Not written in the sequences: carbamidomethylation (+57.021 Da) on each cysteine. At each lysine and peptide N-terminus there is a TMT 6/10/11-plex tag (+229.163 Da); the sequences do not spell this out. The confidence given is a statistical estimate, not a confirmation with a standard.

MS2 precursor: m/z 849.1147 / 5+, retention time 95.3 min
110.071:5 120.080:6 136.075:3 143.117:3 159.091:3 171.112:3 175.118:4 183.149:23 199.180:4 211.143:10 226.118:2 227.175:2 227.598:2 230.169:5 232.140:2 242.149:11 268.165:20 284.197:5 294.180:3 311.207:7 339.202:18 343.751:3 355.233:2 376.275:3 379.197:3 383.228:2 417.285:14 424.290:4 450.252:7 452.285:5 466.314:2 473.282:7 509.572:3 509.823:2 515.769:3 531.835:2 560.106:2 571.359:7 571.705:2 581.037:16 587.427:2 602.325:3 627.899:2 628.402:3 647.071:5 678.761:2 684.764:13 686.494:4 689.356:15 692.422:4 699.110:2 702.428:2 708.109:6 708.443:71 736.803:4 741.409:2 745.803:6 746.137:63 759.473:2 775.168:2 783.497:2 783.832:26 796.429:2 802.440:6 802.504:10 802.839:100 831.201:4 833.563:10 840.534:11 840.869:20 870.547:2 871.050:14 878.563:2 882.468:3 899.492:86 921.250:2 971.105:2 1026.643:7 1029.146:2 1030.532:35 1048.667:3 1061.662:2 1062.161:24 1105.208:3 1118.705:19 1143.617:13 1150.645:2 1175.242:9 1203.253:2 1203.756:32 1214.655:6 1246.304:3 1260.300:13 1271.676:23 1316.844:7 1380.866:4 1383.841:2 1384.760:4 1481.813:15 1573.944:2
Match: KVFPPNLEKPTLAIIGLIQPLGAIMPISELQGR - 99%
Modified residues: only the fixed ones
Molecular formula: C189[13C]12H337N44[15N]3O49S
Precursor error: +0.3 ppm
Cleavages seen: 28 of 32
Protein's organism: Mus musculus
Peak identities:
ion	m/z
y1	175.118
y2	232.140
y4	473.282
y5	602.325
y6	689.356
y7	802.440
y8	899.492
y8^2	450.252
y9	1030.532
y9^2	515.769
y10	1143.617
y11	1214.655
y12	1271.676
y13	1384.760
y14	1481.813
y14^2	741.409
b1	587.427
b2	686.494
b2^2	343.751
b3	833.563
b3^2	417.285
b6^2	571.359
b7^2	627.899
b8	1383.841
b8^2	692.422
b9^2	871.050
b9^3	581.037
b11^3	647.071
b12^2	1026.643
b12^3	684.764
b13^2	1062.161
b13^3	708.443
b14^2	1118.705
b14^3	746.137
b15^2	1175.242
b15^3	783.832
b16^2	1203.756
b16^3	802.839
b17^2	1260.300
b17^3	840.534
b18^2	1316.844
b19^2	1380.866
y8-NH3	882.468
y15-H2O^2	796.429
internal-IG-CO	143.117
internal-IG	171.112
internal-PL-CO	183.149
internal-II-CO	199.180
internal-PL	211.143
internal-QP	226.118
internal-II	227.175
internal-IQ	242.149
internal-PLG	268.165
internal-IIG	284.197
internal-IQP	339.202
internal-LIQ	355.233
internal-PTLA	383.228
internal-LIQP	452.285
imm F	120.080
cleaved tag	230.169
b7^2 isotope	628.402
b17^3 isotope	840.869

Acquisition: This one is from Mus musculus. Recorded for this sample: strain: C57BL/6N; sex: male and female mixed in TMT set. Proteolysis was carried out with trypsin. Precursors were fragmented using HCD; instrument: Orbitrap Exploris 240.